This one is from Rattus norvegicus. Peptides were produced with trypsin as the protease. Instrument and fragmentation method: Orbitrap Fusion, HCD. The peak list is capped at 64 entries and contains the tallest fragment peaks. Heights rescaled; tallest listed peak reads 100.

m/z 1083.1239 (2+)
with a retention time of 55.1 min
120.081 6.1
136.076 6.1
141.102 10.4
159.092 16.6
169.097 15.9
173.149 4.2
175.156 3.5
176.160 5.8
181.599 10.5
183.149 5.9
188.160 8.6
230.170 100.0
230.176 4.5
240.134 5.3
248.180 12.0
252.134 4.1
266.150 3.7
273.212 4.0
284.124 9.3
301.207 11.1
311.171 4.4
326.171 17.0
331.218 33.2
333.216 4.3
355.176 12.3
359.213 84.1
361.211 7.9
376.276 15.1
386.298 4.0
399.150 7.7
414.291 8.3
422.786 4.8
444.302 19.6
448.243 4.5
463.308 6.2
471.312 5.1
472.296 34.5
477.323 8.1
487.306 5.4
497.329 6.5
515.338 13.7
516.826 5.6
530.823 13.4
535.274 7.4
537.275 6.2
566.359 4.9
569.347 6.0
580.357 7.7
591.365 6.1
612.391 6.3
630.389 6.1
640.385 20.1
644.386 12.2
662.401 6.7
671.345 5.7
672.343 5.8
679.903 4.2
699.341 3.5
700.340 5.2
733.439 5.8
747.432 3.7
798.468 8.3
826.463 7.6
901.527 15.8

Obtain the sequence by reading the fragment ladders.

The precursor appears at m/z 1083.1239 with charge 2+; its neutral mass is 2164.233 Da.

The y series is read from the C-terminus and starts from water plus a proton (19.018):
y1 376.276: +357.258 = K(+229.16)
y2 477.323: +101.047 = T
y3 591.365: +114.042 = N
y4 662.401: +71.036 = A
y5 733.439: +71.038 = A
y7 901.527: +168.088 = a gap that may be A + P (this step gives no order)
Going from the last y ion to the whole peptide (MH+): 1263.71 = an unassigned stretch

b series, N-terminal residue first, counted from a proton (1.007):
b1 359.213: +358.206 = E with the terminal +229.16
b2 472.296: +113.083 = L/I
b3 569.347: +97.051 = P
b4 640.385: +71.038 = A
b5 826.463: +186.078 = W

Given the precursor mass, the b ion at 826.463 and the y ion at 901.527 break bonds that are 438.26 apart: an unassigned stretch

Result: (+229.16)-ELPAW<gap 438.26><gap 168.088>AANTK(+229.16), incomplete where a mass is shown. L = Leu or Ile.

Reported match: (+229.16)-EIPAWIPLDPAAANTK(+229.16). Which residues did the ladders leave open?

438.26 = IPLD (calculated 438.248)
168.088 = PA (calculated 168.090)
Whole peptide: calculated 2164.230 Da, measured 2164.233.

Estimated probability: 99%
Peak assignments: imm(W) = 159.09; cleaved tag = 230.17; int. PAA = 240.13; int. DPA = 284.12; int. PAAA = 311.17; int. PLD = 326.17; a1 = 331.22; int. PAW = 355.18; b1 = 359.21; y1 = 376.28; a2 = 444.30; b2 = 472.30; y2 = 477.32; b3 = 569.35; y3 = 591.37; a4 = 612.39; b4 = 640.39; y4-18 = 644.39; y4 = 662.40; y5 = 733.44; a5 = 798.47; b5 = 826.46; y7 = 901.53